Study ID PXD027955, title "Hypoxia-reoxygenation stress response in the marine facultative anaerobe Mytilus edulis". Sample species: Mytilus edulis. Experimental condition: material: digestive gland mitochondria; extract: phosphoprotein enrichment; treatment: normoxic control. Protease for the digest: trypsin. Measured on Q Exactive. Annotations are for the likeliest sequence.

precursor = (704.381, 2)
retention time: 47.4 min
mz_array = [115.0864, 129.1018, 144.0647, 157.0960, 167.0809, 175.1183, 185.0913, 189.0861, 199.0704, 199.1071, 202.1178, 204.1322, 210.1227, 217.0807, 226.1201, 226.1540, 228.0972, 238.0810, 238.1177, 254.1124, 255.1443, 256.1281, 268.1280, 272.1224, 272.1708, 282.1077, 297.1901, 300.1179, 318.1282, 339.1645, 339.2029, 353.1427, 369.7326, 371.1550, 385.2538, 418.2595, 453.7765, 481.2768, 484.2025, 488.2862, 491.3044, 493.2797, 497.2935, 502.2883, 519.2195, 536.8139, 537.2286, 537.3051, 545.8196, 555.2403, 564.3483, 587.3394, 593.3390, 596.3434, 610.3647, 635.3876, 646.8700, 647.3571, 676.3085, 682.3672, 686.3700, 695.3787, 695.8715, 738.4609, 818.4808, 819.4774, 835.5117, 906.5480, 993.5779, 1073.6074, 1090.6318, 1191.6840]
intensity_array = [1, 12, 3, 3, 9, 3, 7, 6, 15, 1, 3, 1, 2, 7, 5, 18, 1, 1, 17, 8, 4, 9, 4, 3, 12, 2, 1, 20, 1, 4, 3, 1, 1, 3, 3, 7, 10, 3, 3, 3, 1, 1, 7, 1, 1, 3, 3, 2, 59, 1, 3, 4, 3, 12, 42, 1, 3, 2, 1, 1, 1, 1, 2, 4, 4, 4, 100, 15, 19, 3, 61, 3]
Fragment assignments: 175.1183 is y1 +R; 272.1708 is y2 +P; 385.2538 is y3 +I; 610.3647 is y5 +PQ; 738.4609 is y6 +K; 369.7326 is y6(2+); 835.5117 is y7 +P; 418.2595 is y7(2+); 906.5480 is y8 +A; 453.7765 is y8(2+); 993.5779 is y9 +S; 497.2935 is y9(2+); 1090.6318 is y10 +P; 545.8196 is y10(2+); 1191.6840 is y11 +T; 596.3434 is y11(2+); 646.8700 is y12(2+) +T; 217.0807 is b2 +DT; 318.1282 is b3 +T; 255.1443 is y2-17; 593.3390 is y5-17; 818.4808 is y7-17; 488.2862 is y9-18(2+); 1073.6074 is y10-17; 536.8139 is y10-18(2+); 537.3051 is y10-17(2+); 587.3394 is y11-18(2+); 199.0704 is b2-18; 300.1179 is b3-18; 484.2025 is b5-18; 555.2403 is b6-18; 189.0861 is a2; 695.3787 is p-18(2+); 695.8715 is p-17(2+); 157.0960 is internal-PS-28; 167.0809 is internal-PS-18; 185.0913 is internal-PS; 199.1071 is internal-TP; 226.1540 is internal-PK; 238.1177 is internal-PSA-18; 256.1281 is internal-PSA; 297.1901 is internal-APK; 339.2029 is internal-PQI; 481.2768 is internal-PSAPK; 564.3483 is internal-PKPQI; 819.4774 is y7-17 M+1
Matches:
- DTTPSAPKPQIPR 99%
Modifications: none; Molecular formula: C61H102N18O20; Calculated mass: 1406.7518 Da; Intensity explained: 88%; Source protein: PGRMC1_2 (MEDL_12809, A0A8S3QME0); Taxon: Mytilus edulis; Order not shown by the fragments: P9-Q10